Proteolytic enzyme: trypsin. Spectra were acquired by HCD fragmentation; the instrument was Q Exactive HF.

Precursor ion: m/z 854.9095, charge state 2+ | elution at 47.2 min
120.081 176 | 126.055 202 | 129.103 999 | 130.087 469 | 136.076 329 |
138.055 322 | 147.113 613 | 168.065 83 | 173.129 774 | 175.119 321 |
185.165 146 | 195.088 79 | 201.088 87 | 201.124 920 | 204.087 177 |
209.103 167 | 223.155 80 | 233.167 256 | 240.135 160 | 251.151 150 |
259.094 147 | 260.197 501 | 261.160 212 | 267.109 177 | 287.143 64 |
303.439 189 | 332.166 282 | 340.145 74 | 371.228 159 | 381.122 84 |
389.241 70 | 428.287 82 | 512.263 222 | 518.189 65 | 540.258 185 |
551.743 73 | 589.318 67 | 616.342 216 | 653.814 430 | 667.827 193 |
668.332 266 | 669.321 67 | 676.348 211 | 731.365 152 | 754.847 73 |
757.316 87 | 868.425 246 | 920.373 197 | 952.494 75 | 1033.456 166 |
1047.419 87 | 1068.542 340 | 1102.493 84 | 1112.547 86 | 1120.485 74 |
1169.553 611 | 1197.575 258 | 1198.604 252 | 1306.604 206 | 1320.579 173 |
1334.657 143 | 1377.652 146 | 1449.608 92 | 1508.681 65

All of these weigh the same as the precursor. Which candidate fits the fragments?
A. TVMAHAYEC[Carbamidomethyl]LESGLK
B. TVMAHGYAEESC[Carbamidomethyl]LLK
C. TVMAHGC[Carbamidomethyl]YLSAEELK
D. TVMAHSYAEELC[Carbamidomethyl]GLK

The answer is TVMAHGC[Carbamidomethyl]YLSAEELK, option C.

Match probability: 0.99
Matched peaks: 147.113 -> y1+; 260.197 -> y2+; 389.241 -> y3+; 589.318 -> y5+; 676.348 -> y6+; 952.494 -> y8+; 1112.547 -> y9+; 1169.553 -> y10+; 1306.604 -> y11+; 653.814 -> y11++; 1377.652 -> y12+; 1508.681 -> y13+; 754.847 -> y13++; 201.124 -> b2+; 332.166 -> b3+; 540.258 -> b5+; 757.316 -> b7+; 920.373 -> b8+; 1033.456 -> b9+; 1120.485 -> b10+; 1320.579 -> b12+; 1449.608 -> b13+; 129.103 -> y1-H2O+; 130.087 -> y1-NH3+; 371.228 -> y3-H2O+; 1102.493 -> b10-H2O+; 551.743 -> b10-H2O++; 173.129 -> a2+; 512.263 -> a5+; 195.088 -> HG internal; 201.088 -> AE internal; 209.103 -> AH internal; 259.094 -> EE internal; 340.145 -> MAH internal; 381.122 -> GC[Carbamidomethyl]Y internal; 136.076 -> immonium Y